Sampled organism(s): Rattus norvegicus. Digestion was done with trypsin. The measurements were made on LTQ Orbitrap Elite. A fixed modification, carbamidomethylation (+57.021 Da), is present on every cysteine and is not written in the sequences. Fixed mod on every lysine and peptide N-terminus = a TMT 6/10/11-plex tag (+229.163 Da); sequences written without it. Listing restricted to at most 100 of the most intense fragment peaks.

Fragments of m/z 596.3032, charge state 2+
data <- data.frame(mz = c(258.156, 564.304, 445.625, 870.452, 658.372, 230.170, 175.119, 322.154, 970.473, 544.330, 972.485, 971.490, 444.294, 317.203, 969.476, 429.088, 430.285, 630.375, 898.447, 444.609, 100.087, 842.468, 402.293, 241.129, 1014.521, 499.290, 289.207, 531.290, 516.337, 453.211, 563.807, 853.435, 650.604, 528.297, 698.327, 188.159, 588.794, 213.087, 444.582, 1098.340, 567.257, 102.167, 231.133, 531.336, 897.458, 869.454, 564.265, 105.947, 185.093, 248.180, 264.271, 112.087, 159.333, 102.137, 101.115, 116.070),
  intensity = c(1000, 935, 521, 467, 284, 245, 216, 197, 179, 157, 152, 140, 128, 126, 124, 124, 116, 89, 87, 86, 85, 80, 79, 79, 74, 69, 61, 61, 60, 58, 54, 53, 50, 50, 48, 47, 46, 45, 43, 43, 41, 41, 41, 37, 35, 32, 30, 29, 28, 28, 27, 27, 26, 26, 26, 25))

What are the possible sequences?
SINNPDM[Oxidation]R
Conf.: 99%

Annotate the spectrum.
| m/z | ion |
|---|---|
| 258.16 | y2-CH4SO |
| 564.30 | parent-CH4SO²⁺ |
| 870.45 | b6 |
| 658.37 | b4 |
| 230.17 | cleaved tag |
| 175.12 | y1 |
| 322.15 | y2 |
| 544.33 | b3 |
| 317.20 | b1 |
| 430.29 | b2 |
| 630.38 | a4 |
| 402.29 | a2 |
| 289.21 | a1 |
| 516.34 | a3 |
| 112.09 | imm R-NH3 |